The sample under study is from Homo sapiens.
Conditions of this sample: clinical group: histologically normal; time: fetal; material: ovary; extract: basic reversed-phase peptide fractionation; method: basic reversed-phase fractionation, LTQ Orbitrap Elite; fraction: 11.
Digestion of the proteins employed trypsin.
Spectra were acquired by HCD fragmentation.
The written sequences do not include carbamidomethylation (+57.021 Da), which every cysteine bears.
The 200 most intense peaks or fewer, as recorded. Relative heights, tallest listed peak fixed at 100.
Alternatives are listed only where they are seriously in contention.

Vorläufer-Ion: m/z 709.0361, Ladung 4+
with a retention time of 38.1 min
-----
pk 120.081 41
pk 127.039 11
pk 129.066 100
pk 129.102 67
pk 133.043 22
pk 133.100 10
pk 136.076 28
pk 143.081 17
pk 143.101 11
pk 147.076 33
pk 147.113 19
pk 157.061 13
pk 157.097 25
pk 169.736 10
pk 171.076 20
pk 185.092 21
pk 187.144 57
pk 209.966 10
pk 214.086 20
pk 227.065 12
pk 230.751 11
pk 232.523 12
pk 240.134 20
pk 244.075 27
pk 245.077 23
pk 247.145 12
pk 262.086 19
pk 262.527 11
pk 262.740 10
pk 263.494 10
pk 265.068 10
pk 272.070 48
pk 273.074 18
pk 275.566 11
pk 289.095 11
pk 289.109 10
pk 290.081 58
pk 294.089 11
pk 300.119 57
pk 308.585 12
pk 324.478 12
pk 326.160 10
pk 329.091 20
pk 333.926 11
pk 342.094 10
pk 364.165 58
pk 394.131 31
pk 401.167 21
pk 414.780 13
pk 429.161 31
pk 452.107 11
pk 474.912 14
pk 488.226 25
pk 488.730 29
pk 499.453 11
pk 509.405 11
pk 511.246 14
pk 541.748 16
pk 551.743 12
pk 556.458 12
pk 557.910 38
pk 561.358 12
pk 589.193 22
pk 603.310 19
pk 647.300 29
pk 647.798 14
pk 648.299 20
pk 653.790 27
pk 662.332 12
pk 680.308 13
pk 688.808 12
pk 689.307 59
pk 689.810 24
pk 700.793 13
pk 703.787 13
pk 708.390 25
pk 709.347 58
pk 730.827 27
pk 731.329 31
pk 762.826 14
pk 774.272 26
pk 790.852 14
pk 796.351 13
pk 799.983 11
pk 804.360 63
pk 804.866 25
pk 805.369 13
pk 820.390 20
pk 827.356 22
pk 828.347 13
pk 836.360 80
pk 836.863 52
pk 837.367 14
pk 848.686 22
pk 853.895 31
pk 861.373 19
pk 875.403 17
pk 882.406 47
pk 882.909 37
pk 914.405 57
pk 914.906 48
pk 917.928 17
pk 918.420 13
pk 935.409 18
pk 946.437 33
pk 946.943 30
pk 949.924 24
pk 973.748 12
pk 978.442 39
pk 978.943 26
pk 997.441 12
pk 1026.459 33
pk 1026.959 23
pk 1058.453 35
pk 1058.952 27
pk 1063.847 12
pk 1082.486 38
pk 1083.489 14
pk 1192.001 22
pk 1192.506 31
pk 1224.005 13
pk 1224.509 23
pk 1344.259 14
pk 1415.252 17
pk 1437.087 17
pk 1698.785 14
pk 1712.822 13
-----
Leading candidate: ECPSDECGAGVFM(ox)ASHFDRHYCGK
Confidence: confident, 99%
Next best: nothing close
Mods: oxidation on M13
Monoisotopic mass: 2832.1149 Da
Precursor mass error: +0.1 ppm
Explained intensity: 56%
Bonds covered: 16 of 23
Protein: Ubiquitin-ribosomal protein eS31 fusion protein (RPS27A, P62979)
Position in protein: 120-143
Protein's organism: Homo sapiens
Precursor neutral mass: 2832.115 Da
Order taken from the database: E1-C2, S4-D5, G10-V11, S15-H16, R19-Y21, C22-G23
Peak labels: 836.360 y13²⁺, 129.102 y1-H2O, 804.360 y13-CH4SO²⁺, 689.307 y11²⁺, 364.165 y3, 290.081 b2, 300.119 int. PSD, 914.405 y15²⁺, 836.863 y13²⁺ iso1, 914.906 y15²⁺ iso1, 272.070 b2-H2O, 882.406 y15-CH4SO²⁺, 120.081 Imm-F, 978.442 y17²⁺, 1082.486 y8, 557.910 y13³⁺, 882.909 y15-CH4SO²⁺ iso1, 1058.453 y18²⁺, 1026.459 y18-CH4SO²⁺, 946.437 y17-CH4SO²⁺, 731.329 y12-CH4SO²⁺ iso1, 1192.506 y21-CH4SO²⁺ iso1, 429.161 int. PSDE, 946.943 y17-CH4SO²⁺ iso1, 136.076 Imm-Y, 653.790 y10²⁺, 1058.952 y18²⁺ iso1, 730.827 y12-CH4SO²⁺, 978.943 y17²⁺ iso1, 804.866 y13-CH4SO²⁺ iso1, 949.924 y16²⁺, 689.810 y11²⁺ iso1, 1026.959 y18-CH4SO²⁺ iso1, 1224.509 y21²⁺ iso1, 589.193 b5, 133.043 Imm-C(cam), 1192.001 y21-CH4SO²⁺, 848.686 y22³⁺, 827.356 y13-H2O²⁺, 820.390 y6, 262.086 a2, 147.113 y1, 273.074 b2-H2O iso1, 935.409 y7, 917.928 y16-CH4SO²⁺, 541.748 y8²⁺, 762.826 y12²⁺, 837.367 y13²⁺ iso2, 1083.489 y8 iso1, 680.308 y11-H2O²⁺, 805.369 y13-CH4SO²⁺ iso2, 1224.005 y21²⁺, 289.095 int. CGA